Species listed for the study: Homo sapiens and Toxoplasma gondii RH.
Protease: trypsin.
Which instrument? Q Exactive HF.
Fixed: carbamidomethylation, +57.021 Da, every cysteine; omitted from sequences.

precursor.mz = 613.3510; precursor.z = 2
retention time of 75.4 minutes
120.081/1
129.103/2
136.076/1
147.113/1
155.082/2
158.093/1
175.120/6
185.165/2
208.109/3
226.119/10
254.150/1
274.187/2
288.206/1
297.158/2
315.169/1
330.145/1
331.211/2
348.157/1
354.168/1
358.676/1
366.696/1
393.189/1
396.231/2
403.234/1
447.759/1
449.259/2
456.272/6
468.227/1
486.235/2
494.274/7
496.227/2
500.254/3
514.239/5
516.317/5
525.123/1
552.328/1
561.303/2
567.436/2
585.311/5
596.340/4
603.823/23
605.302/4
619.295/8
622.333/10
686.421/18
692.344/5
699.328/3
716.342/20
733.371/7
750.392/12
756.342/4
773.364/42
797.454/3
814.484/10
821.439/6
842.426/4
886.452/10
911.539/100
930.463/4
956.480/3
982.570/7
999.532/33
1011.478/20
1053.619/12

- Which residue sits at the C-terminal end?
  Arginine, written R.

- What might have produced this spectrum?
  ATAAPQAVLLDR
Chance of being right: 99%

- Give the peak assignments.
  175.120 → y1
403.234 → y3
516.317 → y4
686.421 → y6
814.484 → y7
911.539 → y8
456.272 → y8++
982.570 → y9
1053.619 → y10
315.169 → b4
158.093 → y1-NH3
797.454 → y7-NH3
447.759 → y8-NH3++
155.082 → b2-H2O
226.119 → b3-H2O
297.158 → b4-H2O
Probably co-isolated: QPLLGPPESMR/2 at m/z 612.82, with y5 619.295, y6 716.342, y7 773.364, y8 886.452, y9 999.532